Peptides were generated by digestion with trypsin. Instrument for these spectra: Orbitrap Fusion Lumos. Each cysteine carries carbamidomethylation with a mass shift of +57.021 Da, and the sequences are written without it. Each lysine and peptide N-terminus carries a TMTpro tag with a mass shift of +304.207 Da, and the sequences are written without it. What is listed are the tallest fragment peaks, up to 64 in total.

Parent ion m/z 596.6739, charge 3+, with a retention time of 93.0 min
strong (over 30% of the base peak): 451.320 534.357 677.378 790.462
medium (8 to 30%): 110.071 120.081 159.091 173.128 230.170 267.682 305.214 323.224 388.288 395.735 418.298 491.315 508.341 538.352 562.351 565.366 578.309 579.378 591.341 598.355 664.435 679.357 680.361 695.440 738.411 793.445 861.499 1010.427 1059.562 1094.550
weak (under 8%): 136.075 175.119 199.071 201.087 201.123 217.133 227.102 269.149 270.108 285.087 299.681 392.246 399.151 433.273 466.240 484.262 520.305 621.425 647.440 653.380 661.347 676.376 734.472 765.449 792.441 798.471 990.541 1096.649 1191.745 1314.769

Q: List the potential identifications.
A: SVADLAESIM(+15.99)K - 99%

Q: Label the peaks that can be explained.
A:
677.378  b4
451.320  y1
534.357  a3
790.462  b5
598.355  y2
562.351  b3
305.214  cleaved tag
861.499  b6
1059.562  b8-H2O
491.315  b2
173.128  int(SI-CO)
267.682  y2-CH4SO^2
392.246  b1
201.123  int(SI)
299.681  y2^2
647.440  y3-CH4SO
734.472  y4-CH4SO
990.541  b7
798.471  y4
201.087  int(AE)

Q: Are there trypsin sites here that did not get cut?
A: There are none.

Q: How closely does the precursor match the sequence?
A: Theory gives m/z 596.6738; the error is then +0.2 ppm.

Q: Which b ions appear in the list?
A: b1, b2, b3, b4, b5, b6 and b7.

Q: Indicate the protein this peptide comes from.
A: L-lactate dehydrogenase A chain (Ldha, P06151), residues 255 to 265.